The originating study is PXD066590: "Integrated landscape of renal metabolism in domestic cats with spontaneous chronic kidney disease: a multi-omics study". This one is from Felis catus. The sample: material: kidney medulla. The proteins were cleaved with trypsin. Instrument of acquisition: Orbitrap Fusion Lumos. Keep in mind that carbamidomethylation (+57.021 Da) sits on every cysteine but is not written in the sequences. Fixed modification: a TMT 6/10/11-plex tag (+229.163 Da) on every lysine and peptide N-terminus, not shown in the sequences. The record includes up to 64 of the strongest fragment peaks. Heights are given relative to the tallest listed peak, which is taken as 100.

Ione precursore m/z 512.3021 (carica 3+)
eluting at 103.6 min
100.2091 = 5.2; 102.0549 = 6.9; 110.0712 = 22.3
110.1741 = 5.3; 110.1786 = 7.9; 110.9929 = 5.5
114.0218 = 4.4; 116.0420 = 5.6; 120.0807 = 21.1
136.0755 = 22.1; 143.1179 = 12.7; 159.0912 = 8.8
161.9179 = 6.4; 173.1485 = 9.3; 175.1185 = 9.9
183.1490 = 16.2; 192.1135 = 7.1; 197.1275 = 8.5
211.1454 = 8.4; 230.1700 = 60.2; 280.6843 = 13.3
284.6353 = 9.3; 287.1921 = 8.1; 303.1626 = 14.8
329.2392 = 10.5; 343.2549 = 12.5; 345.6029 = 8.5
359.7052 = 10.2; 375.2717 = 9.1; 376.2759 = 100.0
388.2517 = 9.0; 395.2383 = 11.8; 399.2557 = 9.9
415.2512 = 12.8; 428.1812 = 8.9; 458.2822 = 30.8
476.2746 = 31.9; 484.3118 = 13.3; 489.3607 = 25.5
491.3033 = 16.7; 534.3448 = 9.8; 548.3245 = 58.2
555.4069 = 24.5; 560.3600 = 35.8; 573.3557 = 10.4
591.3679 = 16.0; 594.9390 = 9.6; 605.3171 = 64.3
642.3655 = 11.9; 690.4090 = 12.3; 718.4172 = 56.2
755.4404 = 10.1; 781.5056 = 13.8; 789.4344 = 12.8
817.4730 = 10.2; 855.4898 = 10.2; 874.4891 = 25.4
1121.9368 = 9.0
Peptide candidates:
* EVM(ox)LVGIGDK	near certain
PTMs: oxidation on M3
Formula: C62[13C]8H121N13[15N]2O20S
Calculated monoisotopic mass: 1533.8842 Da
Precursor mass error: +0.2 ppm
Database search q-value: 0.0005
From protein: ATP synthase subunit gamma (ATP5F1C, A0ABI7YGW2)
Protein's organism: Felis catus
Precursor neutral mass: 1533.884 Da
Peak annotations:
imm(E)	102.0549
whole tag	230.1700
y1	376.2759
b2	458.2822
y2	491.3033
y3	548.3245
b3	605.3171
b5	817.4730
b6	874.4891